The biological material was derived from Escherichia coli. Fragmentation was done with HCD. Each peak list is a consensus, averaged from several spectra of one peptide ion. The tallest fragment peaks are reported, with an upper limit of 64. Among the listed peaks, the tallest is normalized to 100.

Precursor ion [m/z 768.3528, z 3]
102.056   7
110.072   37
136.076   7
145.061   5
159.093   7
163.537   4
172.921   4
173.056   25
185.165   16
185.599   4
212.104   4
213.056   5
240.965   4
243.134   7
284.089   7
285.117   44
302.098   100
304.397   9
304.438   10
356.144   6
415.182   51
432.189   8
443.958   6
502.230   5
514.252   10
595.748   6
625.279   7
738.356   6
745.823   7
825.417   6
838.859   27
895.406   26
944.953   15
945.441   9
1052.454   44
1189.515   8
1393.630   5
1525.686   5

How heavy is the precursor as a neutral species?
Subtract 1.00728 from the m/z and multiply the result by 3: 2302.037 Da.

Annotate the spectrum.
285.117	y2
432.189	y3
1052.454	y8
1189.515	y9
745.823	y12^2+
838.859	y13^2+
895.406	y14^2+
173.056	b2
302.098	b3
415.182	b4
514.252	b5
284.089	b3-H2O
145.061	a2
243.134	int EL
502.230	int IWDS
102.056	imm. E
110.072	imm. H
136.076	imm. Y
159.093	imm. W

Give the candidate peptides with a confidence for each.
DGELVIWDSVHPC[Carbamidomethyl]YTVFHE
Conf.: very high
Not ruled out: none in contention

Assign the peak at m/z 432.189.
The ion y3 accounts for m/z 432.189: the last 3 residues (FHE), charge 1+.

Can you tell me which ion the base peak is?
The peak at m/z 302.098 belongs to b3, i.e. the first 3 residues (DGE), charge 1+.

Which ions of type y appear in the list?
y2, y3, y8, y9, y12, y13 and y14.

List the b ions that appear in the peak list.
b2, b3, b4 and b5.